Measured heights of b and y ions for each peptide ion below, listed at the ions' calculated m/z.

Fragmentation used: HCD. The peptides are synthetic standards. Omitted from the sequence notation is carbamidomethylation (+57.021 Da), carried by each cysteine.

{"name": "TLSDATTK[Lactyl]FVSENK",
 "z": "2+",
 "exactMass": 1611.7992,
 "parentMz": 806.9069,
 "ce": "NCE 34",
 "peak_list": {"147.113": [106, "y1"],"215.139": [710, "b2"],"261.156": [446, "y2"],"302.171": [248, "b3"],"390.198": [133, "y3"],"417.198": [94, "b4"],"462.245": [13, "y7++"],"477.230": [1000, "y4"],"488.235": [70, "b5"],"512.769": [16, "y8++"],"576.299": [415, "y5"],"589.283": [41, "b6"],"723.367": [612, "y6"],"890.447": [16, "b8"],"923.483": [345, "y7"],"1024.531": [429, "y8"],"1037.515": [16, "b9"],"1125.579": [444, "y9"],"1196.616": [246, "y10"],"1311.643": [193, "y11"],"1398.675": [647, "y12"]}}

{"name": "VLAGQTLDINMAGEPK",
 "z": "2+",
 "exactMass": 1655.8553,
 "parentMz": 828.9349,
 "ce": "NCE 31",
 "peak_list": {"147.113": [284, "y1"],"213.160": [1000, "b2"],"244.166": [606, "y2"],"284.197": [145, "b3"],"341.218": [75, "b4"],"373.208": [141, "y3"],"430.221": [240, "y8++"],"430.230": [240, "y4"],"469.277": [70, "b5"],"501.267": [117, "y5"],"544.276": [51, "y10++"],"570.325": [84, "b6"],"632.307": [127, "y6"],"683.409": [30, "b7"],"746.350": [201, "y7"],"779.401": [59, "y15++"],"798.436": [70, "b8"],"859.434": [338, "y8"],"911.520": [9, "b9"],"974.461": [339, "y9"],"1087.545": [419, "y10"],"1188.593": [372, "y11"],"1316.651": [6, "y12"],"1373.673": [171, "y13"],"1444.710": [135, "y14"],"1557.794": [16, "y15"]}}

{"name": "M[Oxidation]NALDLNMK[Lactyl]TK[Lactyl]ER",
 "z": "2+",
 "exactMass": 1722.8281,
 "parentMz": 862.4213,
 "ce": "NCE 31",
 "peak_list": {"175.119": [1000, "y1"],"262.086": [687, "b2"],"304.162": [314, "y2"],"333.123": [795, "b3"],"446.207": [189, "b4"],"504.278": [133, "y3"],"560.262": [69, "b9++"],"561.234": [296, "b5"],"605.325": [263, "y4"],"674.318": [43, "b6"],"696.364": [23, "y10++"],"805.441": [147, "y5"],"936.482": [240, "y6"],"1050.525": [443, "y7"],"1163.609": [315, "y8"],"1278.636": [498, "y9"],"1391.720": [167, "y10"],"1462.757": [12, "y11"],"1576.800": [12, "y12"]}}

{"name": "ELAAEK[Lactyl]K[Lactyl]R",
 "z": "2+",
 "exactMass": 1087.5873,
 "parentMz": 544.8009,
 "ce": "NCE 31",
 "peak_list": {"175.119": [562, "y1"],"243.134": [389, "b2"],"314.171": [154, "b3"],"352.701": [102, "y4++"],"375.235": [225, "y2"],"388.219": [162, "y5++"],"423.738": [507, "y6++"],"480.280": [63, "y7++"],"514.251": [58, "b5"],"575.351": [473, "y3"],"704.394": [705, "y4"],"775.431": [627, "y5"],"846.468": [1000, "y6"],"959.552": [28, "y7"]}}

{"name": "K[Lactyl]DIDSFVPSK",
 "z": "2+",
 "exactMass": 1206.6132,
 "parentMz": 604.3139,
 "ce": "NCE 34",
 "peak_list": {"147.113": [131, "y1"],"234.145": [222, "y2"],"316.150": [302, "b2"],"331.198": [1000, "y3"],"429.234": [86, "b3"],"430.266": [64, "y4"],"544.261": [47, "b4"],"577.334": [13, "y5"],"631.293": [21, "b5"],"664.366": [64, "y6"],"778.362": [20, "b6"],"779.393": [109, "y7"],"877.430": [21, "b7"],"892.477": [106, "y8"],"1007.504": [96, "y9"]}}

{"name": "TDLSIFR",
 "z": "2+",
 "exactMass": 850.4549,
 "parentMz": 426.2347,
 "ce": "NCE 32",
 "peak_list": {"175.119": [684, "y1"],"217.082": [684, "b2"],"318.197": [26, "y5++"],"322.187": [237, "y2"],"330.166": [59, "b3"],"375.711": [15, "y6++"],"435.271": [277, "y3"],"522.303": [969, "y4"],"530.282": [7, "b5"],"635.388": [1000, "y5"],"750.414": [354, "y6"]}}

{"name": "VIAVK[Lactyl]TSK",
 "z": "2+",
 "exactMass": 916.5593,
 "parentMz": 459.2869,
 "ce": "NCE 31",
 "peak_list": {"147.113": [306, "y1"],"213.160": [249, "b2"],"234.145": [119, "y2"],"284.197": [66, "b3"],"317.692": [4, "y5++"],"335.193": [237, "y3"],"535.309": [220, "y4"],"634.377": [85, "y5"],"705.414": [1000, "y6"],"818.498": [94, "y7"]}}

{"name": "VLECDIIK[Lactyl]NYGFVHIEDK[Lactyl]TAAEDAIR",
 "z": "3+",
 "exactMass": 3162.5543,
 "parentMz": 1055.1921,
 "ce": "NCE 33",
 "peak_list": {"175.119": [818, "y1"],"213.160": [637, "b2"],"288.203": [162, "y2"],"342.202": [202, "b3"],"359.240": [286, "y3"],"674.347": [131, "y6"],"745.384": [144, "y7"],"770.884": [302, "y13++"],"820.418": [206, "y14++"],"846.432": [425, "y8"],"922.463": [148, "y16++"],"1002.001": [699, "b16++"],"1046.548": [395, "y9"],"1061.016": [161, "y18++"],"1161.074": [308, "y19++"],"1161.575": [1000, "y10"],"1290.617": [486, "y11"],"1403.701": [621, "y12"],"1411.687": [276, "y23++"],"1524.740": [325, "b12"],"1540.760": [403, "y13"],"1639.829": [148, "y14"]}}

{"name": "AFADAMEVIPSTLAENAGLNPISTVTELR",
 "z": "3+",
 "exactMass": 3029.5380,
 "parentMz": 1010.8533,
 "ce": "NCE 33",
 "peak_list": {"175.119": [105, "y1"],"219.113": [103, "b2"],"288.203": [192, "y2"],"290.150": [42, "b3"],"405.177": [98, "b4"],"417.246": [57, "y3"],"476.214": [84, "b5"],"508.293": [59, "y9++"],"518.293": [136, "y4"],"565.314": [9, "y10++"],"607.254": [78, "b6"],"617.362": [82, "y5"],"718.409": [101, "y6"],"736.297": [139, "b7"],"805.441": [354, "y7"],"835.365": [202, "b8"],"918.525": [83, "y8"],"948.450": [121, "b9"],"1015.578": [1000, "y9"],"1042.055": [36, "y20++"],"1045.502": [8, "b10"],"1098.597": [10, "y21++"],"1129.621": [528, "y10"],"1233.582": [12, "b12"],"1242.705": [85, "y11"],"1299.727": [414, "y12"],"1370.764": [106, "y13"],"1417.703": [8, "b14"],"1484.807": [88, "y14"],"1613.849": [71, "y15"],"1684.886": [60, "y16"],"1797.970": [9, "y17"]}}